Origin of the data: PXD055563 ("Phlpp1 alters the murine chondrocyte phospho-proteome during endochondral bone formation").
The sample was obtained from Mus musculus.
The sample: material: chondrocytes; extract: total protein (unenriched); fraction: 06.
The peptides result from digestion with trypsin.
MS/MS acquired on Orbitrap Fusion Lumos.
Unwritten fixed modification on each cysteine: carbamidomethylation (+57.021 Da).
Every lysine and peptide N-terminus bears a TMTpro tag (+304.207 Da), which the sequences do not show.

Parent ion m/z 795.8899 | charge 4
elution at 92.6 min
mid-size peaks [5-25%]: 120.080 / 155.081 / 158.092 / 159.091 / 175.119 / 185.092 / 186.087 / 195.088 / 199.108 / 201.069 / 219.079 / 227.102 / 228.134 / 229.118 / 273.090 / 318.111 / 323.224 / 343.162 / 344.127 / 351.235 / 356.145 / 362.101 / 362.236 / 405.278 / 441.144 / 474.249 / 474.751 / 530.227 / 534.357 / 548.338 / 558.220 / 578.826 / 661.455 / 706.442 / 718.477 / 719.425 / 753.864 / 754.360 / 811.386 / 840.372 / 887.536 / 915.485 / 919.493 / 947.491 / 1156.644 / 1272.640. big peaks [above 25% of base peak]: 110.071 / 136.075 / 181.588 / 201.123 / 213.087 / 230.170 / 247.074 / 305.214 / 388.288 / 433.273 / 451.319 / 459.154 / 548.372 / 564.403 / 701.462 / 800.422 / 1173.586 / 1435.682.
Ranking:
1. GSVHDFPEFDANQDAEALYTAM[Oxidation]K (90%)
Chemical formula: C128[13C]14H212N30[15N]4O46S | Calculated mass: 3179.5367 Da | Precursor error: -1.9 ppm | Cleavages seen: 8 of 22 | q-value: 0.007 | Order not fixed by the main ion series: S2-V3, H4-D5, P7-E8, F9-D10, N12-M22
Labelled peaks: 451.319: y_1, 800.422: b_5, 1435.682: b_10, 305.214: intact tag, 110.071: imm(H), 136.075: imm(Y), 1173.586: b_8, 947.491: b_6, 120.080: imm(F), 362.236: b_1, 548.338: b_3, 915.485: y_5-H2O, 534.357: y_2-CH4SO, 754.360: b_11 2+ isotope, 753.864: b_11 2+, 474.751: b_6 2+ isotope, 474.249: b_6 2+, 706.442: y_4-CH4SO, 919.493: a_6